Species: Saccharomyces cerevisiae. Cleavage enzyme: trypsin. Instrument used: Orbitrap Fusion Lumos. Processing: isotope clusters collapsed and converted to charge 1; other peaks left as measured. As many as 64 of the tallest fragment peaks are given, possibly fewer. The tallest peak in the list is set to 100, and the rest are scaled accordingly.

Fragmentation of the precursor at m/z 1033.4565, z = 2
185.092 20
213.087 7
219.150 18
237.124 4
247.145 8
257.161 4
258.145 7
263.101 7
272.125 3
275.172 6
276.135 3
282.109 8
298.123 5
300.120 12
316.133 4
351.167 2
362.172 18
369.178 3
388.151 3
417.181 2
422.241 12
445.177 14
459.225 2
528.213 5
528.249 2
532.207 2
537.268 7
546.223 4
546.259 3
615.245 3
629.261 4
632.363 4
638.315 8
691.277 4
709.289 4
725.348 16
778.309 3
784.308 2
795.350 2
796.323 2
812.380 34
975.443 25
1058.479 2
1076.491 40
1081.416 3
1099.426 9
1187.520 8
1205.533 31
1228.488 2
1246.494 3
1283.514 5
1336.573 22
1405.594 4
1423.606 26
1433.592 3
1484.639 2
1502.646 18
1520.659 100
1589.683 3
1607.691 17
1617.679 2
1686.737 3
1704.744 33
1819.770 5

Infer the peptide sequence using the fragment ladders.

Neutral precursor mass: 2064.898 Da, from m/z 1033.4565 at charge 2+.

y ions read from the C-terminal end; the starting point is water plus a proton (19.018):
y2 275.172: +256.154 = a gap consistent with K + Q
y3 422.241: +147.069 = F
y4 537.268: +115.027 = D
y5 638.315: +101.047 = T
y6 725.348: +87.033 = S
y7 812.380: +87.032 = S
y8 975.443: +163.063 = Y
y9 1076.491: +101.048 = T
y10 1205.533: +129.042 = E
y11 1336.573: +131.040 = M
y12 1423.606: +87.033 = S
y13 1520.659: +97.053 = P
y14 1607.691: +87.032 = S
y15 1704.744: +97.053 = P
y16 1819.770: +115.026 = D
Last y ion to whole peptide (MH+): 246.14 = a gap consistent with F + V

Series: b; read from: N-terminus; start: a proton (1.007):
b2 247.145: +246.138 = a gap consistent with F + V
b3 362.172: +115.027 = D
b4 459.225: +97.053 = P
b5 546.259: +87.034 = S

Reading, N- to C-terminus: <gap 246.138>DPSPSMETYSSTDF<gap 256.154> (unresolved stretches are given as masses).

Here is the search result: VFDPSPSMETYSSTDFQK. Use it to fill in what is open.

VF weighs 246.137, for the gap of 246.138.
QK weighs 256.154, for the gap of 256.154.
Its calculated mass is 2064.899 Da, and the precursor gives 2064.898.

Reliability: 99%
Peak identities: 185.092 = internal PS; 213.087 = internal DP; 219.150 = a2+; 247.145 = b2+; 257.161 = y2-H2O+; 258.145 = y2-NH3+; 263.101 = internal FD; 272.125 = internal SPS; 275.172 = y2+; 276.135 = internal FQ; 282.109 = internal DPS-H2O; 298.123 = internal PSM-H2O; 300.120 = internal DPS; 316.133 = internal PSM; 362.172 = b3+; 369.178 = internal PSPS; 422.241 = y3+; 445.177 = internal PSME; 459.225 = b4+; 528.249 = b5-H2O+; 537.268 = y4+; 546.223 = internal PSMET; 546.259 = b5+; 629.261 = internal PSPSME; 638.315 = y5+; 709.289 = internal PSMETY; 725.348 = y6+; 795.350 = y7-NH3+; 812.380 = y7+; 975.443 = y8+; 1058.479 = y9-H2O+; 1076.491 = y9+; 1187.520 = y10-H2O+; 1205.533 = y10+; 1336.573 = y11+; 1405.594 = y12-H2O+; 1423.606 = y12+; 1502.646 = y13-H2O+; 1520.659 = y13+; 1589.683 = y14-H2O+; 1607.691 = y14+; 1686.737 = y15-H2O+; 1704.744 = y15+; 1819.770 = y16+